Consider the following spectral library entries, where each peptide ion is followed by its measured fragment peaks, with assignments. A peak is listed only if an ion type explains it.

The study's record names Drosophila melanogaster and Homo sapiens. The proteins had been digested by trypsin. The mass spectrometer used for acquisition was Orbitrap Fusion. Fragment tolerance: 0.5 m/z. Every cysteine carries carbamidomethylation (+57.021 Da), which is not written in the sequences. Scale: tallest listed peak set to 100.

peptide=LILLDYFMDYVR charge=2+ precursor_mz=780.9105
120.06 13 immonium F
136.07 39 immonium Y
175.00 28 y1+
199.10 100 a2+
227.11 88 b2+
312.21 13 a3+
340.20 30 b3+
425.15 10 a4+
437.22 28 y3+
683.18 21 y5+
830.22 24 y6+
991.44 19 b8-H2O+
993.36 46 y7+
994.21 15 y7+ 13C
1108.27 38 y8+
1221.31 19 y9+
1222.29 18 y9+ 13C
How sure: almost certain

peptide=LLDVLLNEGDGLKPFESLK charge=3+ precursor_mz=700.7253
120.04 23 immonium F
129.08 17 y1-H2O+
147.12 17 y1+
199.12 100 a2+
227.13 42 b2+
342.16 48 b3+
347.22 12 y3+
413.20 18 a4+
441.17 23 b4+
442.21 9 b4+ 13C
595.74 19 y11++
660.43 16 y12++
717.47 33 y13++
720.31 40 y6+
721.29 18 y6+ 13C
765.02 11 y14-H2O++
773.97 59 y14++
830.59 57 y15++
848.37 13 y7+
849.40 8 y7+ 13C
880.35 8 y16++
937.71 73 y17++
994.36 14 y18++
1018.46 15 y9+
1019.44 6 y9+ 13C
1190.52 10 y11+
1191.54 9 y11+ 13C
How sure: almost certain

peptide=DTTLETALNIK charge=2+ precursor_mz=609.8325
147.09 43 y1+
189.11 41 a2+
217.08 22 b2+
260.22 32 y2+
300.10 75 b3-H2O+
318.14 17 b3+
374.21 26 y3+
487.25 28 y4+
558.24 27 y5+
659.30 56 y6+
660.31 19 y6+ 13C
788.34 100 y7+
789.33 37 y7+ 13C
901.45 38 y8+
1002.47 23 y9+
How sure: almost certain

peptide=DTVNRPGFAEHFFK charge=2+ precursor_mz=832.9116
110.21 10 immonium H
120.08 9 immonium F
129.13 23 y1-H2O+
147.07 16 y1+
217.04 12 b2+
294.17 23 y2+
441.33 41 y3+
578.28 22 y4+
586.22 15 b5+
612.86 100 b11++
666.23 9 b6-NH3+
686.48 64 b12++
775.45 28 y13++
824.36 33 precursor-H2O++
958.33 14 b9+
1079.41 10 y9+
1087.40 47 b10+
1088.38 24 b10+ 13C
1224.49 12 b11+
How sure: almost certain